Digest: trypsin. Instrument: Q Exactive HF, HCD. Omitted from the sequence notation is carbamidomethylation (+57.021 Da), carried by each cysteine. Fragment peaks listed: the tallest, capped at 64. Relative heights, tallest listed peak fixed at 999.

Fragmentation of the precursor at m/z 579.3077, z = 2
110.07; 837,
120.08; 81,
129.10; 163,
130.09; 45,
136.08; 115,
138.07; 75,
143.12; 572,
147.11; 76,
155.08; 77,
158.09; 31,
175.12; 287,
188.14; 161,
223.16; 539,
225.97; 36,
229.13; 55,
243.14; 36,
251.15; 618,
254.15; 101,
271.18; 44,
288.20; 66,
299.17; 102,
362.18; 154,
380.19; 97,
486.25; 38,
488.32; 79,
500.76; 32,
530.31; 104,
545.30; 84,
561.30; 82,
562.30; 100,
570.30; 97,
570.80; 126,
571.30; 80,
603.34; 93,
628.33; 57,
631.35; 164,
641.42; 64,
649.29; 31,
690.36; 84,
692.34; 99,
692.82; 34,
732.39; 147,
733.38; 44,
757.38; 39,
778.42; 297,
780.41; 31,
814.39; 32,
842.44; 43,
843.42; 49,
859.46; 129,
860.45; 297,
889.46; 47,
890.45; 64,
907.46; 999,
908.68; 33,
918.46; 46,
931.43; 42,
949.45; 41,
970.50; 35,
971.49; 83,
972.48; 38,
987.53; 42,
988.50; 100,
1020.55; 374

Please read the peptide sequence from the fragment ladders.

Precursor m/z = 579.3077, charge = 2+, neutral mass = 1156.601 Da.

For the y series, read from the C-terminus and start from water plus a proton (19.018):
y1 175.12: +156.10 = R
y2 288.20: +113.08 = L/I
y? 530.31: +242.11 = a mass that would fit E + L/I, or N + Q
y? 631.35: +101.04 = T
y? 778.42: +147.07 = F
y? 907.46: +129.04 = E
y? 1020.55: +113.09 = L/I
Taking the last y ion from MH+ leaves 137.06 = H

b series | from N-terminus | start H+ (1.007):
b2 251.15: +250.14 = a mass that would fit H + L/I
b3 380.19: +129.04 = E

These singly charged ions give only part of the sequence: HLEFT<242.11>LR. Any L could be I.

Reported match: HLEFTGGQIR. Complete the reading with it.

The gap of 242.11 is GGQ, calculated 242.102.
Total: 1156.599 Da calculated, 1156.601 Da from the precursor.

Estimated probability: 99%
Peak labels: 110.07 (immonium H), 120.08 (immonium F), 158.09 (y1-17), 175.12 (y1), 223.16 (a2), 243.14 (internal LE), 251.15 (b2), 271.18 (y2-17), 288.20 (y2), 299.17 (internal GQI), 362.18 (b3-18), 380.19 (b3), 530.31 (y5), 570.30 (prec-18^2), 570.80 (prec-18^2 M+1), 631.35 (y6), 778.42 (y7), 889.46 (y8-18), 907.46 (y8), 1020.55 (y9)